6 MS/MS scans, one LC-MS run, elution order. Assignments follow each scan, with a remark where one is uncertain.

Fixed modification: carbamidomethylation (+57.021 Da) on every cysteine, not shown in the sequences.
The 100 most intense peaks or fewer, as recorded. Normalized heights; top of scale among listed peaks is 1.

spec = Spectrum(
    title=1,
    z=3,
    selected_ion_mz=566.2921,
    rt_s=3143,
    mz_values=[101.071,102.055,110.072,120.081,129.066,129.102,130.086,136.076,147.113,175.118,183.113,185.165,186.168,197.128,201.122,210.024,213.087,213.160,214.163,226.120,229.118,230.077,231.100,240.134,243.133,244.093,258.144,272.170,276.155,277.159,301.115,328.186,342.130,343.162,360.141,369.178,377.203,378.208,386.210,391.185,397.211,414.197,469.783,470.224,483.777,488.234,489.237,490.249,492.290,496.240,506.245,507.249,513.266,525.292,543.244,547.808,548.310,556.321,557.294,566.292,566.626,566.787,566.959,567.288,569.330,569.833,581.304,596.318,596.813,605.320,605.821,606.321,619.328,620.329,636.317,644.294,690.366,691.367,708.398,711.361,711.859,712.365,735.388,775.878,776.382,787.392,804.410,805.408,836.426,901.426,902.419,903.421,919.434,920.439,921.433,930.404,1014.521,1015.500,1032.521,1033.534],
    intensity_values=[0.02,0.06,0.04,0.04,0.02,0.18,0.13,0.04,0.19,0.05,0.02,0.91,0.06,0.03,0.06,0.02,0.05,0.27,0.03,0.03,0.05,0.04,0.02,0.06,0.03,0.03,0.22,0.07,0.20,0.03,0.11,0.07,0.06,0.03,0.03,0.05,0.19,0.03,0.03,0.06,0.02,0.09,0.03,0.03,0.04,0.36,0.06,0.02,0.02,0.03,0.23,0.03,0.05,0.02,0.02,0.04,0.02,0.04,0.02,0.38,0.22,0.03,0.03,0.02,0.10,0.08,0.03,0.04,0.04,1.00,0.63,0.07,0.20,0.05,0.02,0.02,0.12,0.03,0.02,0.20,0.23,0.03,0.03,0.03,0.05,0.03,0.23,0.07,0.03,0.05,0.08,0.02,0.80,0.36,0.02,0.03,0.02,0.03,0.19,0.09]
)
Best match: S[Formyl]RRPQVTLQDPDEK
Posterior probability: 45%
Not ruled out: [Formyl]-SRRPQVTLQDPDEK (prob. 30%)
Ion assignments (first sequence):
* 101.071 = immonium Q
* 102.055 = immonium E
* 129.102 = y1-H2O
* 130.086 = y1-NH3
* 147.113 = y1
* 258.144 = y2-H2O
* 276.155 = y2
* 277.159 = y2 M+1
* 342.130 = PDE internal
* 391.185 = y3
* 414.197 = y7-NH3²⁺
* 470.224 = y4-H2O
* 483.777 = b8²⁺
* 488.234 = y4
* 489.237 = y4 M+1
* 525.292 = b4
* 547.808 = b9²⁺
* 548.310 = b9²⁺ M+1
* 566.292 = precursor³⁺
* 566.626 = precursor³⁺ M+1
* 566.959 = precursor³⁺ M+2
* 567.288 = precursor³⁺ M+3
* 596.318 = b10-H2O²⁺
* 596.813 = b10-NH3²⁺
* 605.320 = b10²⁺
* 605.821 = b10²⁺ M+1
* 606.321 = b10²⁺ M+2
* 636.317 = b5-NH3
* 711.361 = b12²⁺
* 711.859 = b12²⁺ M+1
* 712.365 = b12²⁺ M+2
* 735.388 = b6-NH3
* 775.878 = b13²⁺
* 776.382 = b13²⁺ M+1

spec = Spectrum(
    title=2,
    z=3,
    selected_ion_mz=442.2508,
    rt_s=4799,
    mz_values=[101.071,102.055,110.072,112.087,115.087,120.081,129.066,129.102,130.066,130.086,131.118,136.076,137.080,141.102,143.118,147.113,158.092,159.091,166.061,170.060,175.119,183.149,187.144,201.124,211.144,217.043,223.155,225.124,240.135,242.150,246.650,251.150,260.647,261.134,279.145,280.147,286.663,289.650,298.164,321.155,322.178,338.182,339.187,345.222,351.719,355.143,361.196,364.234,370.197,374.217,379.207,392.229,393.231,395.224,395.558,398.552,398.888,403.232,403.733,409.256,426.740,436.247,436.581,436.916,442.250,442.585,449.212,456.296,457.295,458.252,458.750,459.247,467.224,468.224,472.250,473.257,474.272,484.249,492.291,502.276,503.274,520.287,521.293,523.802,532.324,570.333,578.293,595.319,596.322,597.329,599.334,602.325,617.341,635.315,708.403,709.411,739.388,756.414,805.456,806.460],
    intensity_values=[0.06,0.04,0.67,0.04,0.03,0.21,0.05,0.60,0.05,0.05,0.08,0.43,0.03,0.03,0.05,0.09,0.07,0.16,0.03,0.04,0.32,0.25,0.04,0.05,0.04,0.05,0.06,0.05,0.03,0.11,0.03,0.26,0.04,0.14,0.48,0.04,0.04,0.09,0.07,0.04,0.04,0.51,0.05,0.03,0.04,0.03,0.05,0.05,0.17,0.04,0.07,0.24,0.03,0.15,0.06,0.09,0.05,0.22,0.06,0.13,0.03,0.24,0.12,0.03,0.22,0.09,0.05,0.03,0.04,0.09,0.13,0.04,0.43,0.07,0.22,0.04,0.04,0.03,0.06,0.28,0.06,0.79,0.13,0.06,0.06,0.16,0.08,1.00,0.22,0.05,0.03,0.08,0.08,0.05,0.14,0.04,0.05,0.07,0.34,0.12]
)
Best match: [Formyl]-LHLQPIKEYR
Posterior probability: 85%
Chemical formula: C61H97N17O16
Matched intensity: 74%
Taxon: Mus musculus
Ion assignments:
* 101.071 = immonium Q
* 102.055 = immonium E
* 110.072 = immonium H
* 112.087 = immonium R-NH3
* 136.076 = immonium Y
* 137.080 = immonium Y M+1
* 158.092 = y1-NH3
* 175.119 = y1
* 183.149 = PI-CO internal
* 211.144 = PI internal
* 242.150 = LQ internal
* 251.150 = a2
* 260.647 = b4²⁺
* 261.134 = b2-H2O
* 279.145 = b2
* 280.147 = b2 M+1
* 289.650 = y4-NH3²⁺
* 298.164 = y4²⁺
* 321.155 = y2-NH3
* 338.182 = y2
* 339.187 = y2 M+1
* 364.234 = a3
* 374.217 = b3-H2O
* 379.207 = HLQ internal
* 392.229 = b3
* 393.231 = b3 M+1
* 395.224 = y9³⁺
* 395.558 = y9³⁺ M+1
* 403.232 = y6²⁺
* 403.733 = y6²⁺ M+1
* 436.247 = precursor-H2O³⁺
* 436.581 = precursor-H2O³⁺ M+1
* 436.916 = precursor-H2O³⁺ M+2
* 442.250 = precursor³⁺
* 442.585 = precursor³⁺ M+1
* 449.212 = y3-H2O
* 458.252 = y7-H2O²⁺
* 458.750 = y7-NH3²⁺
* 459.247 = y7-NH3²⁺ M+1
* 467.224 = y3
* 468.224 = y3 M+1
* 492.291 = a4
* 502.276 = b4-H2O
* 520.287 = b4
* 521.293 = b4 M+1
* 523.802 = y8²⁺
* 578.293 = y4-NH3
* 595.319 = y4
* 596.322 = y4 M+1
* 597.329 = y4 M+2
* 599.334 = b5-H2O
* 617.341 = b5
* 708.403 = y5
* 709.411 = y5 M+1
* 805.456 = y6
* 806.460 = y6 M+1

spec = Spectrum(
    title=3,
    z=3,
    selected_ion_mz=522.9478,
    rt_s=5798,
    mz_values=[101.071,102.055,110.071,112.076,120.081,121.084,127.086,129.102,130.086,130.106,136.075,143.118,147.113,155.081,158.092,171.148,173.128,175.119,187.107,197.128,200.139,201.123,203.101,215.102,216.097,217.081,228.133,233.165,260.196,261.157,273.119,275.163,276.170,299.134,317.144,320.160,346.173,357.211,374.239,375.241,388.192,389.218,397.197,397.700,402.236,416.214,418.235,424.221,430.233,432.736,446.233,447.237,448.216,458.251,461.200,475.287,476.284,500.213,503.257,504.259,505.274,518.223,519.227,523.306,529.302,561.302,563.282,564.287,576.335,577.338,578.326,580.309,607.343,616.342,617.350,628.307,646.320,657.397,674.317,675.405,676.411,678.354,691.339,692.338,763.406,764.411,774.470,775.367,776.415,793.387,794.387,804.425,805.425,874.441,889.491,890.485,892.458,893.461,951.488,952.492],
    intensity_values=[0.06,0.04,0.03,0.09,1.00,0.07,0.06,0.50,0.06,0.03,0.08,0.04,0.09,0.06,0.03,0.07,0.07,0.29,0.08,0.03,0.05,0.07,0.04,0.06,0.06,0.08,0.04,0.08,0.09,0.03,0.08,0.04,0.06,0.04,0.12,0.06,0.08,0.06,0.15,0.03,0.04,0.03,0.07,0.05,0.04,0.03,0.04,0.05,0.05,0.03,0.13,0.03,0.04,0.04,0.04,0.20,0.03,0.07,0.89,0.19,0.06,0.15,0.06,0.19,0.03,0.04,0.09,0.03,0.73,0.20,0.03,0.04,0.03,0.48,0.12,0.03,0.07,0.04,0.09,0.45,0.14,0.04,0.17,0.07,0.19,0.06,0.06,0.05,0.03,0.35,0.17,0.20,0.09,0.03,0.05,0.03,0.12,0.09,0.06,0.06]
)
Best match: DKYK[Formyl]QIFLGGVDR
Posterior probability: 85%
Chemical formula: C71H111N19O21
Matched intensity: 46%
Taxon: Mus musculus
Ion assignments:
* 101.071 = immonium Q
* 120.081 = immonium F
* 121.084 = immonium F M+1
* 136.075 = immonium Y
* 158.092 = y1-NH3
* 175.119 = y1
* 187.107 = VD-CO internal
* 215.102 = VD internal
* 228.133 = LGG internal
* 233.165 = IF-CO internal
* 261.157 = IF internal
* 273.119 = y2-NH3
* 320.160 = YK[Formyl] internal
* 346.173 = b5²⁺
* 389.218 = y3
* 430.233 = y8-NH3²⁺
* 446.233 = y4
* 447.237 = y4 M+1
* 448.216 = YK[Formyl]Q internal
* 503.257 = y5
* 504.259 = y5 M+1
* 561.302 = b9²⁺
* 563.282 = b4
* 564.287 = b4 M+1
* 616.342 = y6
* 617.350 = y6 M+1
* 674.317 = b5-NH3
* 691.339 = b5
* 692.338 = b5 M+1
* 763.406 = y7
* 764.411 = y7 M+1
* 804.425 = b6
* 805.425 = b6 M+1
* 951.488 = b7
* 952.492 = b7 M+1

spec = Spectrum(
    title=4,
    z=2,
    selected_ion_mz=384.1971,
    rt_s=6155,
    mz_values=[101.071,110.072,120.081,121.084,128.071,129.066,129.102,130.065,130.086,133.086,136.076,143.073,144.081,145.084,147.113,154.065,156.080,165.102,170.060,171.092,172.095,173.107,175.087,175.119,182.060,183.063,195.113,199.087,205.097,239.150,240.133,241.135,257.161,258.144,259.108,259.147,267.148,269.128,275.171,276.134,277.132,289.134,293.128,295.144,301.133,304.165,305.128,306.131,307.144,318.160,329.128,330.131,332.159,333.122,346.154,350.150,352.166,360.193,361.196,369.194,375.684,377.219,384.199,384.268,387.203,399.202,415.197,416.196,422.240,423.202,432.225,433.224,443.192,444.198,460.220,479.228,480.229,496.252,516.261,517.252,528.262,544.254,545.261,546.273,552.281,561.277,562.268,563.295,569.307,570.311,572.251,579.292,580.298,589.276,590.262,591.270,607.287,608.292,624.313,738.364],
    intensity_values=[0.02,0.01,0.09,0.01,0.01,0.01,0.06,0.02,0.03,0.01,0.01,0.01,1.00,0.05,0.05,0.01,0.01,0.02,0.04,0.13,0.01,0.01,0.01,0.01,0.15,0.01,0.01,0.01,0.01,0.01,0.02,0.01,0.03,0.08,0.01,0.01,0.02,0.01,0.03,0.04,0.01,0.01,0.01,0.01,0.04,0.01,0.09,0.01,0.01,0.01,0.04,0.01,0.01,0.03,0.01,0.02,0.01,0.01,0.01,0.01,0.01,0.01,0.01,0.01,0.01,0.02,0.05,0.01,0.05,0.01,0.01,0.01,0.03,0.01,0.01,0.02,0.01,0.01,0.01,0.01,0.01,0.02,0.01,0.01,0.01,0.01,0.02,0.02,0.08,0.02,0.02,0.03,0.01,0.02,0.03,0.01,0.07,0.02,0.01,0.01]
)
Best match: KGCFGAK
Posterior probability: 45%
Ion assignments:
* 120.081 = immonium F
* 121.084 = immonium F M+1
* 129.102 = y1-H2O
* 130.086 = y1-NH3
* 147.113 = y1
* 257.161 = y3-H2O
* 258.144 = y3-NH3
* 259.147 = y3-NH3 M+1
* 275.171 = y3
* 318.160 = a3
* 329.128 = b3-NH3
* 330.131 = b3-NH3 M+1
* 346.154 = b3
* 375.684 = precursor-NH3²⁺
* 384.199 = precursor²⁺
* 422.240 = y4

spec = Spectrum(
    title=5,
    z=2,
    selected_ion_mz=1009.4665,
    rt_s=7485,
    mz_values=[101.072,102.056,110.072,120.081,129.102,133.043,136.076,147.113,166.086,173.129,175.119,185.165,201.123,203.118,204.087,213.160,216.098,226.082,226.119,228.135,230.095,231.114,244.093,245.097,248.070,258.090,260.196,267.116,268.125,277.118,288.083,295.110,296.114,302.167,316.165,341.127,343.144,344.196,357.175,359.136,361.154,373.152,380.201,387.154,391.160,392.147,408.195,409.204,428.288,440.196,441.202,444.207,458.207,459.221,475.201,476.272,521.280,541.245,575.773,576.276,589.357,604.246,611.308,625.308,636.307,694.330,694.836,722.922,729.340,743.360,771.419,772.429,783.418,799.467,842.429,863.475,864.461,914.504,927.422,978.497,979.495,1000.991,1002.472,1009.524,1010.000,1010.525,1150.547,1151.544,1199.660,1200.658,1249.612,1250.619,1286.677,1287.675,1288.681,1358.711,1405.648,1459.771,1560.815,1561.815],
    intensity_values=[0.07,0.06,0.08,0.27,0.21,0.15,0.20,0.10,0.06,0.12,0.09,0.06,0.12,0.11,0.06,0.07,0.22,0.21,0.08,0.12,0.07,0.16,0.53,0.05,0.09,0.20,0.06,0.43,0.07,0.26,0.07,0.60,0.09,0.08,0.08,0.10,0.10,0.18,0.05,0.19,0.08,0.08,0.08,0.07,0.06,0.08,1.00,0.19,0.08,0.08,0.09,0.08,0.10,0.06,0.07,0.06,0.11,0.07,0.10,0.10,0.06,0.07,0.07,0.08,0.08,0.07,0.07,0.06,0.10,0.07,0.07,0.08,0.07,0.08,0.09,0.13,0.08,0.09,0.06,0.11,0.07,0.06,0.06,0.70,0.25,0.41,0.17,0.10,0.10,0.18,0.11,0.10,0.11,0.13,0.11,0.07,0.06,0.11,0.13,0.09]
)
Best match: M[Oxidation]FIIDKVDGDVCSLNEF
Posterior probability: 99%
Chemical formula: C88H136N20O30S2
Matched intensity: 41%
Taxon: Mus musculus
Ion assignments:
* 102.056 = immonium E
* 120.081 = immonium F
* 133.043 = immonium C(cam)
* 166.086 = y1
* 231.114 = b2-CH4SO
* 267.116 = a2
* 277.118 = y2-H2O
* 288.083 = DGD internal
* 295.110 = b2
* 296.114 = b2 M+1
* 343.144 = CSL-H2O internal
* 344.196 = b3-CH4SO
* 357.175 = LNE internal
* 361.154 = CSL internal
* 380.201 = a3
* 391.160 = y3-H2O
* 392.147 = y3-NH3
* 408.195 = b3
* 444.207 = SLNE internal
* 521.280 = b4
* 575.773 = b10²⁺
* 576.276 = b10²⁺ M+1
* 625.308 = b11²⁺
* 636.307 = b5
* 799.467 = b7-CH4SO
* 863.475 = b7
* 914.504 = b8-CH4SO
* 927.422 = y16-NH3²⁺
* 978.497 = b8
* 979.495 = b8 M+1
* 1150.547 = b10
* 1151.544 = b10 M+1
* 1249.612 = b11
* 1250.619 = b11 M+1

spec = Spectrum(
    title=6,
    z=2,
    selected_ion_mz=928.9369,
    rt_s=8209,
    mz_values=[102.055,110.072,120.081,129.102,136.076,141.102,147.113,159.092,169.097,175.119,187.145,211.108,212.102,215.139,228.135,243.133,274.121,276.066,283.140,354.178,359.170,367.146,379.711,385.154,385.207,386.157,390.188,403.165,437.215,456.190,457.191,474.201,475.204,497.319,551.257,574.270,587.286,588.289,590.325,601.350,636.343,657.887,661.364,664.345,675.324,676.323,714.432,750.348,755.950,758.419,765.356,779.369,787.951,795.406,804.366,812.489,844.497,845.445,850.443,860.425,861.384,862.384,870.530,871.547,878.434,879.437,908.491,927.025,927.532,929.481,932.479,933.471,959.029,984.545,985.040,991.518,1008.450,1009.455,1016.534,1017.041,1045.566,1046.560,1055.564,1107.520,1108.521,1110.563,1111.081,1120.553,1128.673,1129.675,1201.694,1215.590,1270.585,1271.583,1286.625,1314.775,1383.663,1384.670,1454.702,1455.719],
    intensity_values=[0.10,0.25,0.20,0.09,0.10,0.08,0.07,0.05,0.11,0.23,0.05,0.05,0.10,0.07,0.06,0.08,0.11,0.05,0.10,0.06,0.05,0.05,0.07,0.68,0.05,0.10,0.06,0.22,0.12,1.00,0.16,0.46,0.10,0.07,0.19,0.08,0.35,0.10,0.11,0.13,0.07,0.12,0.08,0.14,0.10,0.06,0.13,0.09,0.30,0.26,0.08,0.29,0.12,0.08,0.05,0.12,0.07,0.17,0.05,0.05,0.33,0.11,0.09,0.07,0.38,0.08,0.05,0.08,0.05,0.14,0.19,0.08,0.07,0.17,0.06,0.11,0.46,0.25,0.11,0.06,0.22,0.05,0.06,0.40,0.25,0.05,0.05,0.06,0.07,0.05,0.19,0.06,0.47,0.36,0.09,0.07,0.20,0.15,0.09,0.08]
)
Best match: [Formyl]-CITALYVFGETHFDR
Posterior probability: 65%
Not ruled out: CIT[Formyl]ALYVFGETHFDR (prob. 20%)
Taxon: Mus musculus
Ion assignments (first sequence):
* 102.055 = immonium E
* 110.072 = immonium H
* 120.081 = immonium F
* 136.076 = immonium Y
* 175.119 = y1
* 187.145 = IT-CO internal
* 215.139 = IT internal
* 274.121 = a2
* 385.154 = b3-H2O
* 386.157 = b3-H2O M+1
* 403.165 = b3
* 437.215 = y3
* 456.190 = b4-H2O
* 457.191 = b4-H2O M+1
* 474.201 = b4
* 475.204 = b4 M+1
* 574.270 = y4
* 587.286 = b5
* 588.289 = b5 M+1
* 675.324 = y5
* 676.323 = y5 M+1
* 750.348 = b6
* 804.366 = y6
* 861.384 = y7
* 862.384 = y7 M+1
* 1008.450 = y8
* 1009.455 = y8 M+1
* 1107.520 = y9
* 1108.521 = y9 M+1
* 1270.585 = y10
* 1271.583 = y10 M+1
* 1383.663 = y11
* 1384.670 = y11 M+1
* 1454.702 = y12

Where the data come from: Sample species: Mus musculus. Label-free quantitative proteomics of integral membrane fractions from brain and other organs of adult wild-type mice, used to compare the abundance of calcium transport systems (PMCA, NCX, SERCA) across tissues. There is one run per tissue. The sample: genotype: wild type; material: skeletal muscle; extract: integral membrane fraction (carbonate-extracted); time: adult. Peptides were produced with trypsin as the protease.